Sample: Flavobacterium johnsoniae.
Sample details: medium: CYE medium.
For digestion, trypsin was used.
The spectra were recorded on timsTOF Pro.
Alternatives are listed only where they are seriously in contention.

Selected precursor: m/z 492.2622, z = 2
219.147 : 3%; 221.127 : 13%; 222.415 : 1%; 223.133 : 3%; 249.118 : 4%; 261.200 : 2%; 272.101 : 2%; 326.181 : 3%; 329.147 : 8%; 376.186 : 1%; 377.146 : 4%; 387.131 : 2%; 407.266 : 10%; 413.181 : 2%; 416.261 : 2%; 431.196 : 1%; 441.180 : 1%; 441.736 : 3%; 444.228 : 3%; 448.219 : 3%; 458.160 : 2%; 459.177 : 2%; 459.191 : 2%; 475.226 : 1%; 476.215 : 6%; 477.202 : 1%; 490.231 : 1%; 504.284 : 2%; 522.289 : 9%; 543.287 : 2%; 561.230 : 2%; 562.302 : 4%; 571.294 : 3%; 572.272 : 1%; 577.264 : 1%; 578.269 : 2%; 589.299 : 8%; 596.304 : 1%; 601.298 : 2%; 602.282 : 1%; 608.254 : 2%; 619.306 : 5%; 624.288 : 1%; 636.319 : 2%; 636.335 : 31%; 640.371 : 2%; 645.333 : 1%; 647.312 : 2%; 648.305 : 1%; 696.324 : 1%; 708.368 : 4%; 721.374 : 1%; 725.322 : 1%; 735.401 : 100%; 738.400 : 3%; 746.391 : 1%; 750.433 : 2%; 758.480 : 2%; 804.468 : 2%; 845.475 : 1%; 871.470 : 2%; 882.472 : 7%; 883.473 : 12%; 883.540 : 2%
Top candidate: TFVNDFIK (confidence 99%)
Modified residues: none | Error: -2.6 ppm | Matched intensity: 65% | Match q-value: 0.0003
Peak assignments: a2 at 221.127; int(VND) at 329.147; int(DFI) at 376.186; int(NDF) at 377.146; y3 at 407.266; y7++ at 441.736; b4-H2O at 444.228; int(FVND) at 476.215; int(NDFI) at 490.231; y4-H2O at 504.284; y4 at 522.289; b5 at 577.264; y5-NH3 at 619.306; y5 at 636.335; y6 at 735.401; y7 at 882.472